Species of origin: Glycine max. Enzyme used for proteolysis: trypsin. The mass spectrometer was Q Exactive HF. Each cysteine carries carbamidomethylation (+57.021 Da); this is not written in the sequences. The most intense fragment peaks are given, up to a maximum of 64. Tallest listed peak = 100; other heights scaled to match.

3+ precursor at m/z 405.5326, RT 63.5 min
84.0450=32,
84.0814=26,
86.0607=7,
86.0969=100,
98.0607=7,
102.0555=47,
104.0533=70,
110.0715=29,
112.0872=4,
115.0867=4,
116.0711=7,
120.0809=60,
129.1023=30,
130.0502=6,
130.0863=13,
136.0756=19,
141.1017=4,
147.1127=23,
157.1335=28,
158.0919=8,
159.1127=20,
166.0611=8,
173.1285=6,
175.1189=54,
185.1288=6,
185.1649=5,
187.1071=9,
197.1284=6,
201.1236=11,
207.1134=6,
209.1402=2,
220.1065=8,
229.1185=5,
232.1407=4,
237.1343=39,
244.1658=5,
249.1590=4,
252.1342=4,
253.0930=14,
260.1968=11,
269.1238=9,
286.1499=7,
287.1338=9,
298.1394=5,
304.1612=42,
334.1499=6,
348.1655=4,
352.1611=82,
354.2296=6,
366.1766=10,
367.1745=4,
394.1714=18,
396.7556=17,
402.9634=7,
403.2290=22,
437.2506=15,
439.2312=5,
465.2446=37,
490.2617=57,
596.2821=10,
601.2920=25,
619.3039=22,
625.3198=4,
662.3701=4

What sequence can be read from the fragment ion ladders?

The precursor ion at m/z 405.5326 carries charge 3+, so its neutral mass is 1213.576 Da.

We read the y series from the C-terminus, starting from water plus a proton (19.018):
y1 175.1189: +156.1011 = R
y2 304.1612: +129.0423 = E
y3 403.2290: +99.0678 = V
y4 490.2617: +87.0327 = S
y5 619.3039: +129.0422 = E
From the last y ion to the whole peptide (MH+): 595.28 = residues left unassigned

b ions in order from the N-terminus, measured from a proton (1.007):
b2 237.1343: +236.1270 = a mass that would fit H + V
b3 352.1611: +115.0268 = D
b4 465.2446: +113.0835 = L/I
b5 596.2821: +131.0375 = M

The steps fix <236.1270>DLMESVER, where a mass stands for residues that they leave open. Any L could be I.

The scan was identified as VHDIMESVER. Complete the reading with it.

The gap of 236.1270 is VH, calculated 236.127.
The peptide's calculated mass is 1213.576 Da.

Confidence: confident
Fragment ions: 175.1189: y1+, 304.1612: y2+, 403.2290: y3+, 490.2617: y4+, 619.3039: y5+, 237.1343: b2+, 352.1611: b3+, 465.2446: b4+, 596.2821: b5+, 158.0919: y1-NH3+, 286.1499: y2-H2O+, 287.1338: y2-NH3+, 601.2920: y5-H2O+, 334.1499: b3-H2O+, 209.1402: a2+, 437.2506: a4+, 159.1127: internal SV-CO, 187.1071: internal SV, 201.1236: internal DI-CO, 229.1185: internal DI, 253.0930: internal HD, 366.1766: internal HDI, 84.0450: E-H2O immonium, 86.0969: L/I immonium, 102.0555: E immonium, 104.0533: M immonium, 110.0715: H immonium, 112.0872: R-NH3 immonium